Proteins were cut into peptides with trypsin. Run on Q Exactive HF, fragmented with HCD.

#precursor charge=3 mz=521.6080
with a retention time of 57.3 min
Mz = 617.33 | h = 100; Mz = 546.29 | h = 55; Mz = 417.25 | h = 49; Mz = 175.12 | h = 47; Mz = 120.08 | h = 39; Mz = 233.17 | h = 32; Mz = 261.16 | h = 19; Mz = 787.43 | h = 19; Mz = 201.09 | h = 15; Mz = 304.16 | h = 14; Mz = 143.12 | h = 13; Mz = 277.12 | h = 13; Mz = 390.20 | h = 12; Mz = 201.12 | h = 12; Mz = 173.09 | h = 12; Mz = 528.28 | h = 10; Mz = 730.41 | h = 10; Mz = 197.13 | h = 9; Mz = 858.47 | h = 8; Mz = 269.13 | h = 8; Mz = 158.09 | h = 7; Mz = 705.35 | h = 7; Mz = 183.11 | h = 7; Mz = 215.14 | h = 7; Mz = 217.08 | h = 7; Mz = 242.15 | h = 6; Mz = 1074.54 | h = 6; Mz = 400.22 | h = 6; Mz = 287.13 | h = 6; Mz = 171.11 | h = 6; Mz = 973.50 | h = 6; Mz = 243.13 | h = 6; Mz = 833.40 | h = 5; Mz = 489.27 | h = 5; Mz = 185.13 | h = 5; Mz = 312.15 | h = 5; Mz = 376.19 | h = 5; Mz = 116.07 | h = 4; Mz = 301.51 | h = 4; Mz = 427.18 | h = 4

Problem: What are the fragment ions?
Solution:
ion	m/z
y(5)	617.33
y(4)	546.29
y(3)	417.25
y(1)	175.12
immonium F	120.08
a(2)	233.17
b(2)	261.16
y(7)	787.43
AE internal	201.09
y(2)	304.16
GL-CO internal	143.12
FE internal	277.12
b(3)	390.20
VT internal	201.12
AE-CO internal	173.09
y(4)-H2O	528.28
y(6)	730.41
y(8)	858.47
y(1)-NH3	158.09
b(6)	705.35
VT-H2O internal	183.11
EL-CO internal	215.14
TD internal	217.08
AGL internal	242.15
y(10)	1074.54
y(3)-NH3	400.22
y(2)-NH3	287.13
GL internal	171.11
y(9)	973.50
EL internal	243.13
b(8)	833.40
b(4)	489.27
LA internal	185.13
FEV internal	376.19

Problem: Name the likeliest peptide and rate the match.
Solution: LFEVTDAGLAELER
Chance of being right: 99%

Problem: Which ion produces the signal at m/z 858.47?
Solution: m/z: 858.47 | Ion: y(8) | Description: the last 8 residues (AGLAELER), charge 1+

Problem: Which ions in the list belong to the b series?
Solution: b2, b3, b4, b6 and b8.

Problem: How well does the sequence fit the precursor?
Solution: The calculated m/z is 521.6069, so the error is +2.2 ppm.